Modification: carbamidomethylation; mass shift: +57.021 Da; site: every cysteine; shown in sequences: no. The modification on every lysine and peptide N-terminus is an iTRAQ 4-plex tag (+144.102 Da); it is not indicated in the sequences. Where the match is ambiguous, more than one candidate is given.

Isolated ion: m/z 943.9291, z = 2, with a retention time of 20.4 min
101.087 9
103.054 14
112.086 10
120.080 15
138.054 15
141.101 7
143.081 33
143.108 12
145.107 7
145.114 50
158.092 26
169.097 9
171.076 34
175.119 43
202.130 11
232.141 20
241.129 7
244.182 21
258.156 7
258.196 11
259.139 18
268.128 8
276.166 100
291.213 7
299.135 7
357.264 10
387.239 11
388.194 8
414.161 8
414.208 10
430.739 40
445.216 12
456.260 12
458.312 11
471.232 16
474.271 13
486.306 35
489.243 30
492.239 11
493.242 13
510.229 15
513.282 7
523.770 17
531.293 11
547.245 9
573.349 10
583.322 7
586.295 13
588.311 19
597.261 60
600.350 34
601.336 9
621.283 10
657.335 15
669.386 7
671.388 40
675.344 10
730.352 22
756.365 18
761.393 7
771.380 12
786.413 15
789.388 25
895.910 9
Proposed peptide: LESGGSNPTTSDSYGDR (firm)
Calculated monoisotopic mass: 1885.8412 Da
Mass error: +1.3 ppm
Share of listed intensity explained: 27%
Bonds covered: 10 of 16
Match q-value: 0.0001
Protein: Protein phosphatase 1 regulatory subunit 12B (PPP1R12B, O60237)
Taxon: Homo sapiens
Residues whose order the peaks leave open: P8-D12, Y14-D16
Identified fragments:
101.087 9 ?
103.054 14 ?
112.086 10 R-NH3 immonium
120.080 15 ?
138.054 15 ?
141.101 7 ?
143.081 33 ?
143.108 12 ?
145.107 7 ?
145.114 50 ?
158.092 26 y1-NH3
169.097 9 ?
171.076 34 ?
175.119 43 y1
202.130 11 ?
232.141 20 ?
241.129 7 ?
244.182 21 ?
258.156 7 ?
258.196 11 b1
259.139 18 ?
268.128 8 ?
276.166 100 ?
291.213 7 ?
299.135 7 internal SNP
357.264 10 ?
387.239 11 b2
388.194 8 ?
414.161 8 ?
414.208 10 ?
430.739 40 ?
445.216 12 ?
456.260 12 b3-H2O
458.312 11 ?
471.232 16 ?
474.271 13 b3
486.306 35 ?
489.243 30 ?
492.239 11 ?
493.242 13 ?
510.229 15 y4
513.282 7 b4-H2O
523.770 17 ?
531.293 11 b4
547.245 9 ?
573.349 10 ?
583.322 7 ?
586.295 13 ?
588.311 19 b5
597.261 60 y5
600.350 34 ?
601.336 9 ?
621.283 10 ?
657.335 15 b6-H2O
669.386 7 ?
671.388 40 ?
675.344 10 b6
730.352 22 ?
756.365 18 ?
761.393 7 a7
771.380 12 b7-H2O
786.413 15 ?
789.388 25 b7
895.910 9 ?

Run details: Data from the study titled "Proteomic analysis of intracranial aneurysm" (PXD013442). Sample: Homo sapiens. Conditions of this sample: material: brain vessel tissue; groups in itraq mix: control and three intracranial aneurysm subgroups (pooled). Protease: trypsin. Recorded with HCD fragmentation (instrument: LTQ Orbitrap).